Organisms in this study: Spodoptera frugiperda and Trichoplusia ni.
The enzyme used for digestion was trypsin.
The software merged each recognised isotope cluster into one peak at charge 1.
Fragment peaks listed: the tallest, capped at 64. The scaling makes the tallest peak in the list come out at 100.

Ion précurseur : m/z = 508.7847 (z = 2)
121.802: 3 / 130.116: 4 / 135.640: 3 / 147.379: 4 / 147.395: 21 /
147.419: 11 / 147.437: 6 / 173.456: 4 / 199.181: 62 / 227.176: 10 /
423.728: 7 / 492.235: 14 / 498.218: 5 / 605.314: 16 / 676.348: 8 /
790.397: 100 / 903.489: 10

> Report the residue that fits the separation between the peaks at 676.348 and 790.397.
They sit 114.049 apart, and that matches asparagine (N) (residue mass 114.043).

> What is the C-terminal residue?
Residue: lysine (K).

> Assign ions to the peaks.
y4 = 492.235, y5 = 605.314, y6 = 676.348, y7 = 790.397, y8 = 903.489, b2 = 227.176, a2 = 199.181

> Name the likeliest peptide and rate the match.
LINALSEEK [0.99]

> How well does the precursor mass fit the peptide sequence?
By calculation the m/z is 508.7848, which means an error of -0.1 ppm.

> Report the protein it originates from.
Uncharacterized protein LOC113505317 isoform X1 (LOC113505317, A0A7E5WSF9, Trichoplusia ni), residues 576 to 584.

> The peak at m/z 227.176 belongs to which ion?
The signal at m/z 227.176 is annotated b2: the first 2 residues (LI), charge 1+.

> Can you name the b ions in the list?
b2.